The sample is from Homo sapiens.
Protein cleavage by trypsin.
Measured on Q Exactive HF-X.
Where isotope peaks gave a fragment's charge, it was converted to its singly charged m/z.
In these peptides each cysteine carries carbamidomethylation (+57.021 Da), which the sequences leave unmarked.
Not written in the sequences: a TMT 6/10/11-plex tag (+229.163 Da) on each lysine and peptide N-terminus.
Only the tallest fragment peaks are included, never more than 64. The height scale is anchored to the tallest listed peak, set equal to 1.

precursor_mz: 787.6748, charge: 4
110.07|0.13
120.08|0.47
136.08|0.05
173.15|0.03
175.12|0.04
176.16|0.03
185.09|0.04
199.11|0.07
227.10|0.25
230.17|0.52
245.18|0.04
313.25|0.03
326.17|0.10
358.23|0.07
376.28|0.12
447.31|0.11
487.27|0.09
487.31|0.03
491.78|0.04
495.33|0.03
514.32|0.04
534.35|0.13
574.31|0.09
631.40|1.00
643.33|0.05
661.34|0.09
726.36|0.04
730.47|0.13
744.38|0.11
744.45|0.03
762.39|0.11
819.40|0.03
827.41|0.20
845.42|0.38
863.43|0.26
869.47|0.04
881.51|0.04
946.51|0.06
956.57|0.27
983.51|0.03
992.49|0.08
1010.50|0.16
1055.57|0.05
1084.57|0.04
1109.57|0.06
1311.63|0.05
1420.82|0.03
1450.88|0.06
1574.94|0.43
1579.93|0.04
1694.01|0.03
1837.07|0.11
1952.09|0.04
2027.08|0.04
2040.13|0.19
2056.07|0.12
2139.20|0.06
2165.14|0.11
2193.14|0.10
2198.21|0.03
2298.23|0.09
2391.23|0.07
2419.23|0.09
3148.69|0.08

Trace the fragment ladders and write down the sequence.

At charge 4+, a precursor m/z of 787.6748 gives a neutral mass of 3146.670 Da.

y ions in order from the C-terminus, measured from water plus a proton (19.018):
y1 376.28: +357.26 = K(+229.16)
y2 447.31: +71.03 = A
y3 534.35: +87.04 = S
y4 631.40: +97.05 = P
y5 730.47: +99.07 = V
y7 956.57: +226.10 = a gap that fits E + P (order open)
y9 1450.88: +494.31 = a gap that fits H + K(+229.16) (order open)
y10 1579.93: +129.05 = E
y 1837.07: +257.14 = a gap that fits R + T (order open)
y 1952.09: +115.02 = D
Final y -> MH+: 1195.59 = a gap that this step does not resolve

For the b series, read from the N-terminus and start from a proton (1.007):
b1 358.23: +357.22 = Q with the terminal +229.16
b2 487.27: +129.04 = E
b3 574.31: +87.04 = S
b4 661.34: +87.03 = S
b5 762.39: +101.05 = T
b6 863.43: +101.04 = T
b7 1010.50: +147.07 = F
b8 1109.57: +99.07 = V
b10 1311.63: +202.06 = a gap that fits A + M, or D + S (order open)

From b 1109.57, y 1952.09 and the neutral mass: 87.02 = S

What the steps support is QESSTTFVSD[gap 257.14]E[gap 494.31][gap 226.10]VPSAK; they leave the rest open.

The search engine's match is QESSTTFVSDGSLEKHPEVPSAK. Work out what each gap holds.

GSL accounts for the 257.14 gap (calc. 257.138).
K(+229.16)H accounts for the 494.31 gap (calc. 494.317).
PE accounts for the 226.10 gap (calc. 226.095).
Calculated mass 3146.670 Da; observed 3146.670 Da.

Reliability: confident, 99%
What each peak is: 110.07 immonium H, 120.08 immonium F, 185.09 int PS, 199.11 int PE-28, 227.10 int PE, 230.17 tag ion, 326.17 int PEV, 358.23 b1, 376.28 y1, 447.31 y2, 487.27 b2, 487.31 int EK, 495.33 int KH, 534.35 y3, 574.31 b3, 631.40 y4, 643.33 b4-18, 661.34 b4, 730.47 y5, 744.38 b5-18, 762.39 b5, 845.42 b6-18, 863.43 b6, 956.57 y7, 992.49 b7-18, 1010.50 b7, 1109.57 b8, 1311.63 b10, 1450.88 y9, 1579.93 y10, 1837.07 y13, 1952.09 y14